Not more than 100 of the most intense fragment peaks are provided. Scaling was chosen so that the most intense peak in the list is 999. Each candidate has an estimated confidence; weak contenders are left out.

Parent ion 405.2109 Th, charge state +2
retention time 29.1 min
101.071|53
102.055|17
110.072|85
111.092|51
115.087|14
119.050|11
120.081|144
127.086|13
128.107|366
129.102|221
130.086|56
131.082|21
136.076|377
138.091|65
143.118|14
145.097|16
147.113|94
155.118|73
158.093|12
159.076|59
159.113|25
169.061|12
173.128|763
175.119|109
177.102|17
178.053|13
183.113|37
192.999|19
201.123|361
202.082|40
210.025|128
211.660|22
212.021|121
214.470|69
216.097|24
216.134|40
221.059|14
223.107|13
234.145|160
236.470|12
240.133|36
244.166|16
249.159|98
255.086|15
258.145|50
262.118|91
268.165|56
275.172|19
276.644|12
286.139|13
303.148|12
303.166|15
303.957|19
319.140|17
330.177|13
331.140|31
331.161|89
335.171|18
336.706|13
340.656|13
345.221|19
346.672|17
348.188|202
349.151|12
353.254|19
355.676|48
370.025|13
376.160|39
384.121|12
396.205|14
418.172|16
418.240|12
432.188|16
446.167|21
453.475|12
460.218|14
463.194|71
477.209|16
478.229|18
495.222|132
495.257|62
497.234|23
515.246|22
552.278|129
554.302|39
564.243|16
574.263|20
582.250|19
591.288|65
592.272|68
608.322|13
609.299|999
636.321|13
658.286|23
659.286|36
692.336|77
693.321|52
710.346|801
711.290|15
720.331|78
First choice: VTGGFNSK (confident)
Modified residues: none | Calculated mass: 808.4079 Da | Precursor mass error: -0.8 ppm | Matched intensity: 64% | Backbone bonds with an ion: 7 of 7 | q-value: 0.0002 | Protein match: Pseudouridylate synthase 1 homolog (Pus1, Q9WU56) | Location: 182-189 | Stretches of unproven order: none
Peaks accounted for:
609.299 y6
710.346 y7
173.128 a2
201.123 b2
129.102 y1-H2O
348.188 y3
234.145 y2
120.081 imm. F
552.278 y5
147.113 y1
262.118 int(FN)
331.161 y3-NH3
692.336 y7-H2O
592.272 y6-NH3
591.288 y6-H2O
495.257 y4
159.076 int(TG)
130.086 y1-NH3
693.321 y7-NH3
258.145 b3
355.676 y7^2+
202.082 int(NS)
216.134 y2-H2O
376.160 int(GGFN)
183.113 b2-H2O
240.133 b3-H2O
331.140 int(FNS-H2O)
216.097 int(TGG)
131.082 int(TG-CO)
478.229 y4-NH3
319.140 int(GFN)
346.672 y7-H2O^2+
396.205 p-H2O^2+
330.177 y3-H2O
349.151 int(FNS)
276.644 y5^2+

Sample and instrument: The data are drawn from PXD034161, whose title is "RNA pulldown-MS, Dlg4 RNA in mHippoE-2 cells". The sample is from Mus musculus. Experimental condition: strain: mHippoE-2; material: hippocampal cell line lysate; extract: RNA pulldown, streptavidin-agarose, biotin elution. enzyme=trypsin. MS instrument: Q Exactive HF.